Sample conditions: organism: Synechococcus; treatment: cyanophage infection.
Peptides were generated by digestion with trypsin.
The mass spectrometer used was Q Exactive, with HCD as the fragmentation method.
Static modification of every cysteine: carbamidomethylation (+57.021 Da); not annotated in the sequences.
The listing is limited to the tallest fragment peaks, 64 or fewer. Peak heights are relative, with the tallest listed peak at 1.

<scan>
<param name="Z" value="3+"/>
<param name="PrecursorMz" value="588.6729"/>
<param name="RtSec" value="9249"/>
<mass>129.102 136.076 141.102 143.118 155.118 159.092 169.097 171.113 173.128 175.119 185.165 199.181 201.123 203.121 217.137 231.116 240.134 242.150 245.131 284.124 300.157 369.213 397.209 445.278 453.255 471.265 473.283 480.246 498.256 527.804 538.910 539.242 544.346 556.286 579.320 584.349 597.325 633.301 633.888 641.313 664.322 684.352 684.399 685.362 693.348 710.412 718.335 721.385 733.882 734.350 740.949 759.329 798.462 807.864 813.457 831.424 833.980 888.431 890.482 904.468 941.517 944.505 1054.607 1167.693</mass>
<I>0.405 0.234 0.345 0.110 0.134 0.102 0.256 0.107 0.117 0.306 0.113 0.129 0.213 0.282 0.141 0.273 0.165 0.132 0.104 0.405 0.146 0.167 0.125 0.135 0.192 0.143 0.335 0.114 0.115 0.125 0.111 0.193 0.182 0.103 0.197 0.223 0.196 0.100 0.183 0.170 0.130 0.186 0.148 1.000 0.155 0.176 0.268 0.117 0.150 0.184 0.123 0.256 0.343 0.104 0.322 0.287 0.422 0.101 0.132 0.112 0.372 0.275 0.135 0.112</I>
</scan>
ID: PADLTVLIQKPDAGGLR
Chance of being right: 99%
Monoisotopic mass: 1762.9941 Da
Error: +1.5 ppm
Intensity explained: 56%
Backbone bonds with an ion: 12 of 16
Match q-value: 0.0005
Explained peaks: 141.102 [a2] | 143.118 [int. GL-28] | 169.097 [b2] | 171.113 [int. GL] | 173.128 [int. TV-28] | 175.119 [y1] | 201.123 [int. TV] | 242.150 [int. IQ] | 284.124 [b3] | 300.157 [int. ADL] | 369.213 [a4] | 397.209 [b4] | 471.265 [y9(2+)] | 473.283 [y5] | 480.246 [b5-18] | 498.256 [b5] | 527.804 [y10(2+)] | 579.320 [b6-18] | 584.349 [y11(2+)] | 597.325 [b6] | 633.888 [y12(2+)] | 684.399 [y13(2+)] | 685.362 [y7] | 710.412 [b7] | 740.949 [y14(2+)] | 798.462 [y15(2+)] | 813.457 [y8] | 833.980 [y16(2+)] | 941.517 [y9] | 1054.607 [y10] | 1167.693 [y11]